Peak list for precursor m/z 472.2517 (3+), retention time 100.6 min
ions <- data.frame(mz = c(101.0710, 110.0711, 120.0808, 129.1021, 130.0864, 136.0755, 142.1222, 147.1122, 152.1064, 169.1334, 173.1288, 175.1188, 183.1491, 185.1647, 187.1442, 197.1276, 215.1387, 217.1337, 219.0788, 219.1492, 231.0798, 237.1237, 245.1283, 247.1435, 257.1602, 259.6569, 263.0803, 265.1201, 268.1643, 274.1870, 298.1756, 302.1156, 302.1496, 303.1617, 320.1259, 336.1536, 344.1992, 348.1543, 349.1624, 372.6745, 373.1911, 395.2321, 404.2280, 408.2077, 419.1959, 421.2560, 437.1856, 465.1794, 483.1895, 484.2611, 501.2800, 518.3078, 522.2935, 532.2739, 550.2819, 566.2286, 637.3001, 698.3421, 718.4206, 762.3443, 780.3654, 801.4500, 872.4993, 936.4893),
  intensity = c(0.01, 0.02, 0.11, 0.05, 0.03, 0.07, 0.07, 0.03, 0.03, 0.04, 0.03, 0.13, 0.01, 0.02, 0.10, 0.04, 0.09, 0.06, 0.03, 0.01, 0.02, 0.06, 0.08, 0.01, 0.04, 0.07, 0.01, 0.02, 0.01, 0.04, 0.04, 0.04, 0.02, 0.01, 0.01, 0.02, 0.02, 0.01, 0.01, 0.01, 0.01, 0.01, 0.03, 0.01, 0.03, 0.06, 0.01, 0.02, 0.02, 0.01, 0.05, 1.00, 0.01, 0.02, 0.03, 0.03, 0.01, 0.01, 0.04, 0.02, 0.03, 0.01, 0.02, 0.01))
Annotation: 518.3078 [y4]; 175.1188 [y1]; 120.0808 [immonium F]; 187.1442 [a2]; 215.1387 [b2]; 245.1283 [int. PF]; 259.6569 [y4^2+]; 136.0755 [immonium Y]; 217.1337 [int. PF-CO]; 421.2560 [y3]; 237.1237 [int. TY-CO]; 501.2800 [y4-NH3]; 274.1870 [y2]; 302.1156 [int. AM(+15.99)T-H2O]; 197.1276 [b2-H2O]; 257.1602 [y2-NH3]; 298.1756 [b3-H2O]; 718.4206 [y6]; 550.2819 [b5]; 419.1959 [int. AM(+15.99)TV]; 219.0788 [int. AM(+15.99)]; 404.2280 [y3-NH3]; 780.3654 [b7-H2O]; 344.1992 [int. VPF]; 532.2739 [b5-H2O]; 336.1536 [int. TYA]; 872.4993 [y8-CH4SO]; 265.1201 [int. TY]; 483.1895 [int. TYAM(+15.99)]; 219.1492 [int. FV-CO]; 320.1259 [int. AM(+15.99)T]; 522.2935 [a5]; 936.4893 [y8]; 247.1435 [int. FV]
Possible sequences:
1. LTTYAM(+15.99)TVPFVR [high]
Elemental formula: C65H103N15O18S; Monoisotopic mass: 1413.7326 Da; Share of listed intensity explained: 80%; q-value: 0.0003; From protein: Trifunctional enzyme subunit alpha, mitochondrial (Hadha, Q8BMS1); Location: 268-279; Organism: Mus musculus; Measured neutral mass: 1413.733 Da; Residues the ladder does not order: L1-T2, T3-Y4, T7-V8

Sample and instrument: Species of origin: Mus musculus. Experimental condition: strain: Pkd1 flox/flox; Pax8rtTA; TetOCre; material: primary kidney cell culture; extract: anti-Anks3 immunoprecipitate, 75 kDa gel band. The peptides result from digestion with trypsin. Spectra from Q Exactive Plus.